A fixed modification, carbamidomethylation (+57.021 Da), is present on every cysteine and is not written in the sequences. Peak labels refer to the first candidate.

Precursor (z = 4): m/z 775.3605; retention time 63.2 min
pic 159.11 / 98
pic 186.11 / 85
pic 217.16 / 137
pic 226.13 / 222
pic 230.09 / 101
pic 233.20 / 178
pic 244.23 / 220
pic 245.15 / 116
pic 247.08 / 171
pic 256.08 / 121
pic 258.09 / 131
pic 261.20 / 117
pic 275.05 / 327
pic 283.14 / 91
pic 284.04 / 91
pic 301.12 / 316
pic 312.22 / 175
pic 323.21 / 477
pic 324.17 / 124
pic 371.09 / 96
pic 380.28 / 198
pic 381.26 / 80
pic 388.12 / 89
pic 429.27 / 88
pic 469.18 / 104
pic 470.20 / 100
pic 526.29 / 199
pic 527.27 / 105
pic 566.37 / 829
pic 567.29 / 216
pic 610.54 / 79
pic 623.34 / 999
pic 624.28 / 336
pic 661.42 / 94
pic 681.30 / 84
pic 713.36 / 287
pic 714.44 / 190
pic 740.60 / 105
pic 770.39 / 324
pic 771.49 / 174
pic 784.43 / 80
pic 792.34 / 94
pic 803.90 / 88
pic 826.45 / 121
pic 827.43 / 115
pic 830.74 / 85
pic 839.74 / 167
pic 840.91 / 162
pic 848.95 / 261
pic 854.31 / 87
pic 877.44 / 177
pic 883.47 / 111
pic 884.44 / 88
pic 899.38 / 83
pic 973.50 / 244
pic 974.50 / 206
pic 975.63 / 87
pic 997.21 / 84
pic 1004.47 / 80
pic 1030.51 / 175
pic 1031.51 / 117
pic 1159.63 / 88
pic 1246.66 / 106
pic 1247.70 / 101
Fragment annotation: no ion series assigned
Leading candidate: unassigned
Precursor neutral mass: 3097.413 Da

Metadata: Derived from Plasmodium berghei ANKA. The study examines how the guanylyl cyclase GCα is regulated in Plasmodium berghei, identifying membrane cofactors UGO and SLF needed for schizont egress and gametocyte stimulation. Co-immunoprecipitations from purified gametocytes were analysed by mass spectrometry to find GCα interaction partners. Experimental condition: strain: ANKA; material: purified gametocytes; extract: co-immunoprecipitation, on-bead trypsin digest. Digestion was done with trypsin. The mass spectrometer was Orbitrap Fusion Lumos. Fragment m/z values are accurate only to about 0.5.